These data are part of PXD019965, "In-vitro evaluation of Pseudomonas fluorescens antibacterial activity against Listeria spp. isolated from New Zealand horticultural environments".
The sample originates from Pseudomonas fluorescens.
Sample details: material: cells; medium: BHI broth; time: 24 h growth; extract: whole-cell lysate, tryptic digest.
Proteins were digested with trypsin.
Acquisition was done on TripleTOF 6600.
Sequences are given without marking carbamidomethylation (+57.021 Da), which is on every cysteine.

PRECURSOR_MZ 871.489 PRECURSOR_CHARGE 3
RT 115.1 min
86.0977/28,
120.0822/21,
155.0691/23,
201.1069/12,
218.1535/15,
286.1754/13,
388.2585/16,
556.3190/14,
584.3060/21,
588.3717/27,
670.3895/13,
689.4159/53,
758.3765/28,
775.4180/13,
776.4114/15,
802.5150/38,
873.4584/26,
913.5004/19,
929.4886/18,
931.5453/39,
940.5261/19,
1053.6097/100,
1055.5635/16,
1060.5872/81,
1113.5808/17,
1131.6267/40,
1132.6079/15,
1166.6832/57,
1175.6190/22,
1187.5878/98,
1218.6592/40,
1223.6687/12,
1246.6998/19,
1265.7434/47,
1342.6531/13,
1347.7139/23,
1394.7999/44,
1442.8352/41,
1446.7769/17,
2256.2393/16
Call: TALALGADRAILVESAEELTSLAVAK
Estimated probability: 99%
Mods: none; Molecular formula: C114H198N30O39; Calculated monoisotopic mass: 2611.4432 Da; Bond coverage: 15 of 25; Observed mass: 2611.445 Da; Order not shown by the fragments: T1-L3, L5-A10, S21-L22, A23-V24, A25-K26
Fragment ions:
imm(L/I)	86.0977
y2	218.1535
b3	286.1754
y4	388.2585
y6	588.3717
y7	689.4159
y8	802.5150
y9	931.5453
b10	940.5261
b11	1053.6097
y10	1060.5872
y11	1131.6267
b12	1166.6832
y12	1218.6592
b13	1265.7434
y13	1347.7139
b14	1394.7999
y14	1446.7769
y22	2256.2393